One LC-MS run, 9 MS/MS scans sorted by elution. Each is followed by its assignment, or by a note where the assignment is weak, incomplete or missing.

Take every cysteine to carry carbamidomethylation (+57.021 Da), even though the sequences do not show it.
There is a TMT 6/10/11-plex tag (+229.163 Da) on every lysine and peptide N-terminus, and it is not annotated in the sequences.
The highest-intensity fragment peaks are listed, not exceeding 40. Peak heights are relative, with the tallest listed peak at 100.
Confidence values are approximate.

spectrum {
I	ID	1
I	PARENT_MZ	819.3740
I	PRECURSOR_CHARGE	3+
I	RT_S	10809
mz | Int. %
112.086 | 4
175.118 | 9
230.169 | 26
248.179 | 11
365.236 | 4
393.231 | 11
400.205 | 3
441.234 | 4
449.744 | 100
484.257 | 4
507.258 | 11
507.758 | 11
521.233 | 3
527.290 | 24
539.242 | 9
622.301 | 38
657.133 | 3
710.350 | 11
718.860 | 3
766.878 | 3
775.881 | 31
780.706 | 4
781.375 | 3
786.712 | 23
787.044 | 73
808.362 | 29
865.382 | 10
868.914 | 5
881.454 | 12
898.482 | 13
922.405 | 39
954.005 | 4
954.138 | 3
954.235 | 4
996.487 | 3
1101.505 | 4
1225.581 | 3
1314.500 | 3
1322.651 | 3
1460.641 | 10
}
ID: YNDADGGPPGTAN(deam)GGTRPS(ph)VSR
How sure: 90%
PTMs: deamidation on N13 and phosphorylation on S19 | Elemental formula: C95[13C]4H156N30[15N]O40P | Theoretical neutral mass: 2455.0968 Da | Mass error: +1.4 ppm | Bonds covered: 7 of 21
Peak labels: 112.086 immonium R-NH3, 175.118 y1+, 230.169 tag ion, 365.236 a1+, 393.231 b1+, 449.744 y9-H3PO4++, 507.258 y10-H3PO4++, 507.758 y10-H3PO4++ 13C, 527.290 y5-H3PO4+, 539.242 int. PPGTAN(deam), 622.301 b3+, 718.860 y15-H3PO4++, 775.881 y17-H3PO4++, 786.712 prec-H3PO4+++, 808.362 b5+, 865.382 b6+, 868.914 y19-H3PO4++, 898.482 y9-H3PO4+, 922.405 b7+, 1460.641 b13+

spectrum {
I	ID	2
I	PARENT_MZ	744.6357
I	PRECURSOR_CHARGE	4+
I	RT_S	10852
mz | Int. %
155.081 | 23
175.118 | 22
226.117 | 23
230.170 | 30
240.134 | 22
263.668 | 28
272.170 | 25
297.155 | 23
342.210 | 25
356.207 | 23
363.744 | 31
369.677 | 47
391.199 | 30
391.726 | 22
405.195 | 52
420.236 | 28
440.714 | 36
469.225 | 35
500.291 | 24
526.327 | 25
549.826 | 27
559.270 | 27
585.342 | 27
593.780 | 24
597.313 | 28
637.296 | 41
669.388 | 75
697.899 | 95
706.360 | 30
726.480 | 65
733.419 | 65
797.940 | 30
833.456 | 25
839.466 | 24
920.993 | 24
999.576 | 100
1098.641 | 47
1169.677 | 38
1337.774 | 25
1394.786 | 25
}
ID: RAS(ph)GGAAGPTSSAEAGPAAVGSEPKPR selected as M+1
How sure: 99%
PTMs: phosphorylation on S3 | Elemental formula: C116[13C]8H207N36[15N]2O44P | Theoretical neutral mass: 2973.5075 Da | Bonds covered: 15 of 26
Peak labels: 155.081 int. GP, 175.118 y1+, 226.117 int. AGP, 230.170 tag ion, 240.134 int. PAA, 263.668 b3-H3PO4++, 272.170 y2+, 297.155 int. AAGP, 356.207 b6-H3PO4++, 363.744 y4++, 369.677 b5++, 391.726 b7-H3PO4++, 405.195 b6++, 420.236 b8-H3PO4++, 440.714 b7++, 469.225 b8++, 500.291 y7++, 526.327 b3-H3PO4+, 549.826 y8++, 559.270 b10-H2O++, 585.342 y9++, 669.388 y11++, 697.899 y12++, 706.360 b14-H3PO4++, 726.480 y4+, 733.419 y13++, 797.940 y14++, 833.456 y15++, 839.466 b8-H3PO4+, 999.576 y7+, 1098.641 y8+, 1169.677 y9+, 1337.774 y11+, 1394.786 y12+

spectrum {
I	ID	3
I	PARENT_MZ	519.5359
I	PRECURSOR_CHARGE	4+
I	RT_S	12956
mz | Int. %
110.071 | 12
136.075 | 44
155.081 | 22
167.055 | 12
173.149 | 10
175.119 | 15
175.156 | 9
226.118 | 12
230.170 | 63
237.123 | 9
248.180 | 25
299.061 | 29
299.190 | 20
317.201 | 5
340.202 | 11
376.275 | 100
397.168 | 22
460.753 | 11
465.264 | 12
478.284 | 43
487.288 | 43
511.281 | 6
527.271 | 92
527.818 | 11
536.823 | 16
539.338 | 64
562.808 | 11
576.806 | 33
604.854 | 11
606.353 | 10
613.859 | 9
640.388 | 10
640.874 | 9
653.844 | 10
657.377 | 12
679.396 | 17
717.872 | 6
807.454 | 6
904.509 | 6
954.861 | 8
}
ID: S(ph)PSKDVPGAGTYK selected as M+1
How sure: 90%
PTMs: phosphorylation on S1 | Elemental formula: C81[13C]12H152N18[15N]3O29P | Theoretical neutral mass: 2073.1116 Da | Bonds covered: 7 of 12
Peak labels: 136.075 immonium Y, 155.081 int. PG, 226.118 int. PGA, 230.170 tag ion, 340.202 y4-H2O++, 376.275 y1+, 397.168 b1+, 460.753 b4-H2O++, 478.284 b5-H3PO4++, 527.271 b5++, 527.818 b6-H3PO4++, 539.338 y2+, 576.806 b6++, 604.854 b8-H3PO4++, 640.388 y3+, 653.844 b8++, 657.377 int. PSKD, 679.396 y4-H2O+, 717.872 b10++, 807.454 y6-H2O+, 904.509 y7-H2O+

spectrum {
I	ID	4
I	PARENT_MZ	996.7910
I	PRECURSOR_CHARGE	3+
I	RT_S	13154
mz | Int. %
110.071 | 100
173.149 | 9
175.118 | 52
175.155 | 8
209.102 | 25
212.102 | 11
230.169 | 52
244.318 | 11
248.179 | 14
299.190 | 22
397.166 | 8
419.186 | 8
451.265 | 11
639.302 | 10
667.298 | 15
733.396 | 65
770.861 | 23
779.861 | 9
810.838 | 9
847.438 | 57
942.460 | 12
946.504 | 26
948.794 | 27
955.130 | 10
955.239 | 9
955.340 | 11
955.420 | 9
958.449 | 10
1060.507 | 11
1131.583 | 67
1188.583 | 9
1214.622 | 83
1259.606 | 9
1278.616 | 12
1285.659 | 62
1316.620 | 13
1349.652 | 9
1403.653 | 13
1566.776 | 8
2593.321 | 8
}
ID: S(ph)GNVSTSSEQAGSHAM(ox)GQVNPNAYLR selected as M+1
How sure: 99%
PTMs: phosphorylation on S1 and oxidation on M16 | Elemental formula: C116[13C]4H193N37[15N]O47PS | Theoretical neutral mass: 2986.3443 Da | Bonds covered: 10 of 25
Peak labels: 110.071 immonium H, 175.118 y1+, 209.102 int. HA, 212.102 int. NP, 230.169 tag ion, 397.166 b1+, 451.265 y3+, 639.302 a4+, 667.298 b4+, 733.396 y6+, 770.861 b14-H3PO4++, 810.838 b14-H2O++, 847.438 y7+, 946.504 y8+, 1060.507 b9-H3PO4+, 1131.583 y10+, 1214.622 y11-CH4SO+, 1259.606 b11-H3PO4+, 1278.616 y11+, 1285.659 y12-CH4SO+, 1316.620 b12-H3PO4+, 1349.652 y12+, 1403.653 b13-H3PO4+, 1566.776 y15-CH4SO+

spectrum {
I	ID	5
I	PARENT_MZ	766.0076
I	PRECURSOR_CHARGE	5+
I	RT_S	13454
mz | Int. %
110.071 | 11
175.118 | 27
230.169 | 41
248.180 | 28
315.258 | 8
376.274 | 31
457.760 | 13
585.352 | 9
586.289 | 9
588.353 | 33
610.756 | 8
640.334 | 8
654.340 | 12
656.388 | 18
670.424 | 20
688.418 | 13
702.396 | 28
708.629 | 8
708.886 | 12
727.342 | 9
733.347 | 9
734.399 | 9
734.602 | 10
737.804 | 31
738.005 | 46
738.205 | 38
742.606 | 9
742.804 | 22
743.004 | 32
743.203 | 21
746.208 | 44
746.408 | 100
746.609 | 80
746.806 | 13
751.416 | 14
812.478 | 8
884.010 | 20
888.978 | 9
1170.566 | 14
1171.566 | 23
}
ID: GAGLGAVGLGKPGSAN(deam)GGAGRPGRGS(ph)PDAAAQELRR selected as M+1
How sure: 60%
Peak labels: 175.118 y1+, 230.169 tag ion, 457.760 y8++, 585.352 b5+, 656.388 b6+, 670.424 b11++, 746.208 prec-H3PO4^5, 746.408 prec-H3PO4^5 13C, 746.609 prec-H3PO4^5 13C2, 746.806 prec-H3PO4^5 13C3, 812.478 b8+, 884.010 b16++

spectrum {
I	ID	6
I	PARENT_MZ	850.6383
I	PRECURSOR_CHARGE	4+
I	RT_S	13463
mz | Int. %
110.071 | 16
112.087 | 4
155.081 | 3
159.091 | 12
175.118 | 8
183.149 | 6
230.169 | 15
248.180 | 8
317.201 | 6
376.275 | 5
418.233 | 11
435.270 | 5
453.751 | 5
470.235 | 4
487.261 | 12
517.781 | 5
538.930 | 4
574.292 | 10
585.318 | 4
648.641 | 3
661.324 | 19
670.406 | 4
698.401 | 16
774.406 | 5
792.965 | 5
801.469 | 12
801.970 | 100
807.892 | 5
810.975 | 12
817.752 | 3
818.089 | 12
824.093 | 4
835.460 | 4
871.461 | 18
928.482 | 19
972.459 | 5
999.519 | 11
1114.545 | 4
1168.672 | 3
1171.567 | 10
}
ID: SPGGGLHAQASS(ph)HTDAGSNWGDAGPLSSPGGTR selected as M+1
How sure: 40%
Other candidates: SPGGGLHAQAS(ph)SHTDAGSNWGDAGPLSSPGGTR selected as M+1, probability 35%; SPGGGLHAQASSHT(ph)DAGSNWGDAGPLSSPGGTR selected as M+1, probability 20%
Peak labels for the leading candidate: 110.071 immonium H, 112.087 immonium R-NH3, 155.081 int. PG, 159.091 immonium W, 175.118 y1+, 230.169 tag ion, 317.201 b1+, 418.233 b7++, 453.751 b8++, 470.235 y5-NH3+, 487.261 y5+, 517.781 b9++, 574.292 y6+, 585.318 b5+, 661.324 y7+, 670.406 a6+, 698.401 b6+, 774.406 y8+, 807.892 b15-H3PO4++, 835.460 b7+, 871.461 y9+, 928.482 y10+, 972.459 b19-H3PO4++, 999.519 y11+, 1114.545 y12+, 1171.567 y13+

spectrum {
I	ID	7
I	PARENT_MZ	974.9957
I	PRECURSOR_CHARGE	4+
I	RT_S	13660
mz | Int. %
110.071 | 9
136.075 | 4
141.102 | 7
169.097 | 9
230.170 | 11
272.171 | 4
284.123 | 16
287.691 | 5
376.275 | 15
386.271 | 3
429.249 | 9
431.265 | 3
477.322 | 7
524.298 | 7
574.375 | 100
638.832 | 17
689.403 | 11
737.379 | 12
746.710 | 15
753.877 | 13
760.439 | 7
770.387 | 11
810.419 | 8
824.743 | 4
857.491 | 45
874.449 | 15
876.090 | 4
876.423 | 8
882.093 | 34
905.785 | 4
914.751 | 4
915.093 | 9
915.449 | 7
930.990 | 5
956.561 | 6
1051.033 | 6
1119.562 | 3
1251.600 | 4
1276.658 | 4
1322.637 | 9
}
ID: RLPGAHGEGGDTELQLGS(ph)GGHAYGDVVVPADPTK selected as M+1
How sure: 98%
PTMs: phosphorylation on S18 | Elemental formula: C160[13C]8H266N45[15N]2O57P | Theoretical neutral mass: 3894.9307 Da | Bonds covered: 16 of 33
Peak labels: 110.071 immonium H, 136.075 immonium Y, 141.102 int. PA-CO, 169.097 int. PA, 230.170 tag ion, 284.123 int. PAD, 287.691 y3++, 376.275 y1+, 386.271 b1+, 429.249 y6++, 431.265 b6++, 477.322 y2+, 524.298 b8++, 574.375 y3+, 638.832 b11++, 689.403 y4+, 753.877 b13++, 760.439 y5+, 810.419 b14++, 857.491 y6+, 874.449 b15++, 914.751 b25+++, 915.093 b25+++ 13C, 930.990 b16++, 956.561 y7+, 1051.033 b20-H3PO4++, 1119.562 b21-H3PO4++, 1251.600 y22-NH3++, 1276.658 b11+, 1322.637 b25-H3PO4++

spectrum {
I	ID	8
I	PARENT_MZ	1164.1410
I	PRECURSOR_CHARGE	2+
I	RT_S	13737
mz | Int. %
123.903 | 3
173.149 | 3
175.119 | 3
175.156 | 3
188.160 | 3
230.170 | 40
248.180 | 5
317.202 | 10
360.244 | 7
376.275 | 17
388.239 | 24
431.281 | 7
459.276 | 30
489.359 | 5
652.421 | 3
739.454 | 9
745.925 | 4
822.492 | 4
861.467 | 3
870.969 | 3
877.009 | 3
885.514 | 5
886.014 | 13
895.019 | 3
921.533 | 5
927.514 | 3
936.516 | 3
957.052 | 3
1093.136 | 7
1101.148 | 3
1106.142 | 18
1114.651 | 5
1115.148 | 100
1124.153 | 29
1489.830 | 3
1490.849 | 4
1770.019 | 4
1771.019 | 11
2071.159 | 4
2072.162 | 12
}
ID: SAAPTGFTSKT(ph)SYLK selected as M+1
How sure: 50%
Other candidates: SAAPTGFTS(ph)KTSYLK selected as M+1, probability 25%; SAAPTGFT(ph)SKTSYLK selected as M+1, probability 15%
Peak labels for the leading candidate: 230.170 tag ion, 317.202 b1+, 360.244 a2+, 376.275 y1+, 388.239 b2+, 431.281 a3+, 459.276 b3+, 489.359 y2+, 652.421 y3+, 739.454 y4+, 822.492 y5-H3PO4+, 861.467 b7+, 885.514 y12-H3PO4++, 886.014 y12-H3PO4++ 13C, 1114.651 prec-H3PO4++, 1115.148 prec-H3PO4++ 13C, 1489.830 b11-H3PO4+, 1770.019 y12-H3PO4+, 1771.019 y12-H3PO4+ 13C

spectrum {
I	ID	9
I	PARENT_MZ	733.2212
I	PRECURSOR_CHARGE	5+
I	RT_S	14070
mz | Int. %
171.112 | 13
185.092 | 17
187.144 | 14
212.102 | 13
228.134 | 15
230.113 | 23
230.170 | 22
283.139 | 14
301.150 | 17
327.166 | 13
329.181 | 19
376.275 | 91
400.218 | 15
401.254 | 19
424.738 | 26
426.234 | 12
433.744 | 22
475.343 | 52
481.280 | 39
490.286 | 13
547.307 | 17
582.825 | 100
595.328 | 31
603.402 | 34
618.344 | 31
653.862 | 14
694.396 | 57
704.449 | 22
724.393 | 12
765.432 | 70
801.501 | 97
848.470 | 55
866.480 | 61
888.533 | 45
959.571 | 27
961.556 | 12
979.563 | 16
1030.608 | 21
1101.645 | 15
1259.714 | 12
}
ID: YTTVATLNAAASAAVVTIGPSIVSAAAASPTQVK selected as M+2
How sure: 90%
PTMs: only the fixed ones | Elemental formula: C157[13C]8H277N39[15N]2O51 | Theoretical neutral mass: 3659.0551 Da | Bonds covered: 15 of 33
Peak labels: 171.112 int. VA, 185.092 int. PS, 212.102 int. TQ-H2O, 228.134 int. LN, 230.113 int. TQ, 230.170 tag ion, 301.150 int. AAAS, 327.166 int. PTQ, 329.181 int. TLN, 376.275 y1+, 400.218 int. ATLN, 401.254 y5++, 426.234 int. PTQV, 475.343 y2+, 595.328 b3+, 603.402 y3+, 694.396 b4+, 704.449 y4+, 765.432 b5+, 801.501 y5+, 848.470 b6-H2O+, 866.480 b6+, 888.533 y6+, 959.571 y7+, 961.556 b7-H2O+, 979.563 b7+, 1030.608 y8+, 1101.645 y9+, 1259.714 y11+

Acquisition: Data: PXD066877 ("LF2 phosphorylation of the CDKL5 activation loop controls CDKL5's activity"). The specimen is from Chlamydomonas reinhardtii. The sample: method: TMT 6-plex, Q Exactive Plus. Proteolysis: trypsin. The method of fragmentation was HCD.